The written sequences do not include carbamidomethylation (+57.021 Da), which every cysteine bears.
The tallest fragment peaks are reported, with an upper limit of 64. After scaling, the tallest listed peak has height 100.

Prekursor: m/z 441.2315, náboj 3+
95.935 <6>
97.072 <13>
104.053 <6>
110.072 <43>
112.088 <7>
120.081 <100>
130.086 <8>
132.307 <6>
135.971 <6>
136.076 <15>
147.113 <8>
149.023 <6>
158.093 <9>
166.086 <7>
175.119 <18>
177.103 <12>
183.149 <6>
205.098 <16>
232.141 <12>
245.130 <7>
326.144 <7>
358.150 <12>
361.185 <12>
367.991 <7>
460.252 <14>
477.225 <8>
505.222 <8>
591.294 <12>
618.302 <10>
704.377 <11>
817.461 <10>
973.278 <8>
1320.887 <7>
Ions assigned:
104.053,imm(M)
110.072,imm(H)
112.088,imm(R-NH3)
120.081,imm(F)
136.076,imm(Y)
158.093,y1-NH3
175.119,y1
177.103,a2
205.098,b2
232.141,y2
245.130,int. IM
358.150,int. GYH
361.185,y3
460.252,y4
477.225,a4
505.222,b4
591.294,y5
618.302,b5
704.377,y6
817.461,y7
Top hit: FGYHIIMVEGR
How sure: high, 99%
Calculated monoisotopic mass: 1320.6649 Da
Precursor error: +5.9 ppm
Matched intensity: 78%
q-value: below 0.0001
Taxon: Homo sapiens
Order not fixed by the main ion series: F1-G2, Y3-H4

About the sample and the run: Sampled organism(s): Homo sapiens. The study sought proteins that specifically recognise 8-oxo-guanosine ribonucleotides embedded in DNA, using biotinylated double-stranded oligonucleotide baits in pull-down assays followed by LC-MS/MS. Baits carried an unmodified ribo-G, an 8-oxo-riboG, or a ribose abasic-site analogue (rF) opposite dC, each under two IP conditions (300 and 400). Digested with trypsin. Note that the data were acquired on Q Exactive with HCD fragmentation.